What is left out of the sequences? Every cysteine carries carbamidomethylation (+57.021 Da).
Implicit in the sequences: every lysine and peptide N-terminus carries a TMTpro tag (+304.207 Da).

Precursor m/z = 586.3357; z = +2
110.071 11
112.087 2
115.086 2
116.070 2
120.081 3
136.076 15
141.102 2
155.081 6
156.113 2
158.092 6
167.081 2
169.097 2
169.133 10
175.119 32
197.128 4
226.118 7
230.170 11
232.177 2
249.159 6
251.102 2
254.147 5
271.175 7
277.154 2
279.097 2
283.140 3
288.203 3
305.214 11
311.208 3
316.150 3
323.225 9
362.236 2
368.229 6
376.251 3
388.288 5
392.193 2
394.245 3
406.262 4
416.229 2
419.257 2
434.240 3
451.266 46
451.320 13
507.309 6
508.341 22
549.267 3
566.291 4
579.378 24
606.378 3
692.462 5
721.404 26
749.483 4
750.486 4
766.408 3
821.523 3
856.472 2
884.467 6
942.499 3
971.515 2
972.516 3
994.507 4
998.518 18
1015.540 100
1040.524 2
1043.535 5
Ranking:
#1 TTVDYLR (prob. 99%)
Modified residues: only the fixed ones
Chemical formula: C46[13C]7H87N11[15N]2O16
Calculated mass: 1170.6569 Da
Error: -0.1 ppm
Protein: Transient receptor potential cation channel subfamily V member 4 (Trpv4, Q9EPK8)
Taxon: Mus musculus
Neutral mass: 1170.657 Da
Order not shown by the fragments: none
Peak labels:
110.071 11 "none"
112.087 2 "imm(R-NH3)"
115.086 2 "none"
116.070 2 "none"
120.081 3 "none"
136.076 15 "imm(Y)"
141.102 2 "none"
155.081 6 "none"
156.113 2 "none"
158.092 6 "y1-NH3"
167.081 2 "none"
169.097 2 "none"
169.133 10 "none"
175.119 32 "y1"
197.128 4 "none"
226.118 7 "none"
230.170 11 "none"
232.177 2 "none"
249.159 6 "none"
251.102 2 "none"
254.147 5 "none"
271.175 7 "y2-NH3"
277.154 2 "none"
279.097 2 "none"
283.140 3 "none"
288.203 3 "y2"
305.214 11 "whole tag"
311.208 3 "none"
316.150 3 "int. TVD"
323.225 9 "none"
362.236 2 "none"
368.229 6 "none"
376.251 3 "none"
388.288 5 "none"
392.193 2 "none"
394.245 3 "none"
406.262 4 "b1"
416.229 2 "none"
419.257 2 "none"
434.240 3 "y3-NH3"
451.266 46 "y3"
451.320 13 "none"
507.309 6 "b2"
508.341 22 "none"
549.267 3 "y4-NH3"
566.291 4 "y4"
579.378 24 "none"
606.378 3 "b3"
692.462 5 "none"
721.404 26 "b4"
749.483 4 "none"
750.486 4 "none"
766.408 3 "y6"
821.523 3 "none"
856.472 2 "a5"
884.467 6 "b5"
942.499 3 "none"
971.515 2 "none"
972.516 3 "none"
994.507 4 "none"
998.518 18 "none"
1015.540 100 "none"
1040.524 2 "none"
1043.535 5 "none"

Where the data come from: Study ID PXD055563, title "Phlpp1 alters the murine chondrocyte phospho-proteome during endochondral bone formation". The sample derives from Mus musculus. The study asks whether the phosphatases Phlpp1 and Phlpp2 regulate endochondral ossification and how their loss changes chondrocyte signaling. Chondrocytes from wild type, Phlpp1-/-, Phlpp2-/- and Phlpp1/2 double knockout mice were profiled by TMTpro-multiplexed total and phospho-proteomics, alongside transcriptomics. Recorded for this sample: material: chondrocytes; extract: total protein (unenriched); fraction: 01. The sample was digested using trypsin. Tandem mass spectra were obtained on Orbitrap Fusion Lumos.